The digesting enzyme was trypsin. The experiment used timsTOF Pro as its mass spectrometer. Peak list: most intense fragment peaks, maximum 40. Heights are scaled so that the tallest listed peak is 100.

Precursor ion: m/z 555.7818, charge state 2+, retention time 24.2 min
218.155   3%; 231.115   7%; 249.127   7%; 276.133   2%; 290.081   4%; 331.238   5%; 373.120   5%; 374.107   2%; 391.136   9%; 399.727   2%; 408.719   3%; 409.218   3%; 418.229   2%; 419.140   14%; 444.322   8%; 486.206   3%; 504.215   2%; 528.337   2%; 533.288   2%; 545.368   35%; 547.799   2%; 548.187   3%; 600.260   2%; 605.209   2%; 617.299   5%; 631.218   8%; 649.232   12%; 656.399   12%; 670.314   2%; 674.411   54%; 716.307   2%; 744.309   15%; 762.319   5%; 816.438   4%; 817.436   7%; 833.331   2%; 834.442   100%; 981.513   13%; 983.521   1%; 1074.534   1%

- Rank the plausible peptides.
  EFC[+57.0215]ETLLAK
Posterior probability: 99%

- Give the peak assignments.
  249.127 is a2, 290.081 is internal-C[+57.0215]E, 331.238 is y3, 408.719 is y7-H2O++, 419.140 is b3-H2O, 444.322 is y4, 504.215 is internal-C[+57.0215]ETL, 528.337 is y5-NH3, 545.368 is y5, 548.187 is b4-H2O, 649.232 is b5-H2O, 656.399 is y6-H2O, 674.411 is y6, 762.319 is b6-H2O, 816.438 is y7-H2O, 834.442 is y7, 981.513 is y8

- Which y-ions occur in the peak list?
  y3, y4, y5, y6, y7 and y8.